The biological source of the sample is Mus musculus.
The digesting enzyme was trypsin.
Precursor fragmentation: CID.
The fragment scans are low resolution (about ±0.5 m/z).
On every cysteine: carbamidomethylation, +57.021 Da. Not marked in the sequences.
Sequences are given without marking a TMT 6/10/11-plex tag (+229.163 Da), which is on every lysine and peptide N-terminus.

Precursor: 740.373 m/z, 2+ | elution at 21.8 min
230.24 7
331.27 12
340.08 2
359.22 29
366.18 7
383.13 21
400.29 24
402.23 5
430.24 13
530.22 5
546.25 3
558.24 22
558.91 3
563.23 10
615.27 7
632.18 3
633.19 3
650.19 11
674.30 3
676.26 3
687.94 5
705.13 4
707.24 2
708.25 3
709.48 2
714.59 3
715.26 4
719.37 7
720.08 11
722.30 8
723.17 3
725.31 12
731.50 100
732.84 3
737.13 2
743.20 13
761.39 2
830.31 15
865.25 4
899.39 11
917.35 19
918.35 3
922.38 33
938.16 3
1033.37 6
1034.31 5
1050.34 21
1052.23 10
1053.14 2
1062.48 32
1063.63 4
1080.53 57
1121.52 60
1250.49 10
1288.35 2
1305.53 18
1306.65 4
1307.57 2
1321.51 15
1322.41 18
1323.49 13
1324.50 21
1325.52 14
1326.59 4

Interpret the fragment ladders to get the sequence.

The precursor m/z of 740.373 at charge 2+ translates to a neutral mass of 1478.731 Da.

y series, C-terminal residue first, counted from water plus a proton (19.018):
y ion 400.29: +381.27 = an unassigned stretch
y ion 563.23: +162.94 = Y
y ion 650.19: +86.96 = S
y ion 865.25: +215.06 = perhaps N + T, or Q + S (order unknown)
y ion 922.38: +57.13 = G
y ion 1050.34: +127.96 = Q
y ion 1121.52: +71.18 = A
Delta (MH+ - last y): 358.22 = E with the terminal +229.16

Reading from the N-terminal end, the b series starts at a proton (1.007):
b1 359.22: +358.21 = E with the terminal +229.16
b2 430.24: +71.02 = A
b3 558.24: +128.00 = Q
b4 615.27: +57.03 = G
b5 743.20: +127.93 = Q
b6 830.31: +87.11 = S
b7 917.35: +87.04 = S
b8 1080.53: +163.18 = Y
b10 1305.53: +225.00 = perhaps P + Q (order unknown)
From the last b ion up to MH+ less water: 156.20 = R

Combined: EAQGQSSY[225.00 Da]R. These steps give only the mass of each gap.

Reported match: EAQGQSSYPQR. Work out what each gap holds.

225.00 Da is PQ, whose residues add up to 225.111.
Whole peptide: calculated 1478.732 Da, measured 1478.731.

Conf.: 99%
Marked peaks: a1+ (331.27), b1+ (359.22), y3-NH3+ (383.13), y3+ (400.29), a2+ (402.23), b2+ (430.24), a3+ (530.22), y4-NH3+ (546.25), b3+ (558.24), y4+ (563.23), b4+ (615.27), y5-H2O+ (632.18), y5+ (650.19), a5+ (715.26), y6-H2O+ (719.37), b5-H2O+ (725.31), p-H2O++ (731.50), b5+ (743.20), b6+ (830.31), y7+ (865.25), b7-H2O+ (899.39), b7+ (917.35), b7+ M+1 (918.35), y8+ (922.38), y9-NH3+ (1033.37), y9-NH3+ M+1 (1034.31), y9+ (1050.34), b8-H2O+ (1062.48), b8-H2O+ M+1 (1063.63), b8+ (1080.53), y10+ (1121.52), b10-NH3+ (1288.35), b10+ (1305.53), b10+ M+1 (1306.65)